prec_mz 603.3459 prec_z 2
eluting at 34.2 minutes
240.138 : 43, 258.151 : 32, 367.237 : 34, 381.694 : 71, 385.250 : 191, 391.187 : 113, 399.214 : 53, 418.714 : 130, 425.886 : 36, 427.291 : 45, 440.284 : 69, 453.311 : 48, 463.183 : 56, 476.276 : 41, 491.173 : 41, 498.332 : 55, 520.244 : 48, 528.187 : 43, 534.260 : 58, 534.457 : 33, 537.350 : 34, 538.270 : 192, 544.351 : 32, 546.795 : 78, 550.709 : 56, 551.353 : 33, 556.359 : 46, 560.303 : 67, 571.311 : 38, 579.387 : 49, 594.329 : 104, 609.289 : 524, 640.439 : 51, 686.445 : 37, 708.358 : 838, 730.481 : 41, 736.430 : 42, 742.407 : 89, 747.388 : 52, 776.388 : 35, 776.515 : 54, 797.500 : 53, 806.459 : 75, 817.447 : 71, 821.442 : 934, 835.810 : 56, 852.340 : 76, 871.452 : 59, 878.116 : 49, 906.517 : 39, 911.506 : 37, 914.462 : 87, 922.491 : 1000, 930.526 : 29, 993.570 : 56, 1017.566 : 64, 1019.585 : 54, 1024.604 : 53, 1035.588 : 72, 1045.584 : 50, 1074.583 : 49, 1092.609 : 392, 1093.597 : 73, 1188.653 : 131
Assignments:
* 367.237 = b(4)-H2O
* 385.250 = b(4)
* 391.187 = y(3)
* 427.291 = int LTLV
* 463.183 = int AFDE
* 498.332 = b(5)
* 520.244 = y(4)-H2O
* 546.795 = y(10)^2+
* 579.387 = b(6)-H2O
* 594.329 = parent-H2O^2+
* 609.289 = y(5)
* 708.358 = y(6)
* 797.500 = b(8)-H2O
* 821.442 = y(7)
* 922.491 = y(8)
* 930.526 = b(9)
* 1017.566 = y(9)-H2O
* 1035.588 = y(9)
* 1074.583 = y(10)-H2O
* 1092.609 = y(10)
First choice: LGLTLVAFDEK
Posterior probability: 0.99
Chemical formula: C56H92N12O17; Precursor error: +5.7 ppm; Cleavages seen: 8 of 10; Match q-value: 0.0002

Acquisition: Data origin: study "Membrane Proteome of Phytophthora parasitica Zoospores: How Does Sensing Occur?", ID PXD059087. Sample: Phytophthora nicotianae. Sample details: material: zoospore flagella membrane fraction; time: zoospore stage; medium: V8 liquid medium, then 2% water agar for 7 days, zoospores released in water; extract: membrane-enriched (Mem-PER), SDS-PAGE gel band in-gel tryptic digest. Peptides were generated by digestion with trypsin. Tandem mass spectra were obtained on timsTOF Pro.